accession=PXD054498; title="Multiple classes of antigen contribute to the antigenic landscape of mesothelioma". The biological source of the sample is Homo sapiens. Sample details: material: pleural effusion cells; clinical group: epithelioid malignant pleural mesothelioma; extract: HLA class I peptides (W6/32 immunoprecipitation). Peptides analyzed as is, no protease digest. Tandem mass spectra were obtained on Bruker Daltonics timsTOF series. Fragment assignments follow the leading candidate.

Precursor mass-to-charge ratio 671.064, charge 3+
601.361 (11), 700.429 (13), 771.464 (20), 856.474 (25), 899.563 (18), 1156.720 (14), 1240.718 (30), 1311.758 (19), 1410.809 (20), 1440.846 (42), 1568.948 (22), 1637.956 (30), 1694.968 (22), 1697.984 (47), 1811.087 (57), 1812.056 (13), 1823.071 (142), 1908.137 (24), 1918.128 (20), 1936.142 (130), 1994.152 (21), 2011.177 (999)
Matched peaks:
m/z 601.361: y(7)
m/z 700.429: y(8)
m/z 771.464: y(9)
m/z 856.474: b(8)
m/z 899.563: y(10)
m/z 1240.718: b(12)
m/z 1311.758: b(13)
m/z 1410.809: b(14)
m/z 1440.846: y(16)
m/z 1568.948: y(17)
m/z 1637.956: b(17)
m/z 1694.968: b(18)
m/z 1697.984: y(18)
m/z 1811.087: y(19)
m/z 1823.071: b(19)
m/z 1908.137: a(20)
m/z 1918.128: b(20)-H2O
m/z 1936.142: b(20)
m/z 2011.177: parent
Proposed sequence: SLLEKGLDGAKKAVGGLGKLG (99%)
Monoisotopic mass: 2010.1837 Da | Intensity explained: 97% | Species: Homo sapiens | Residues whose order the peaks leave open: S1-L2, G6-D8, G9-K11, G15-L17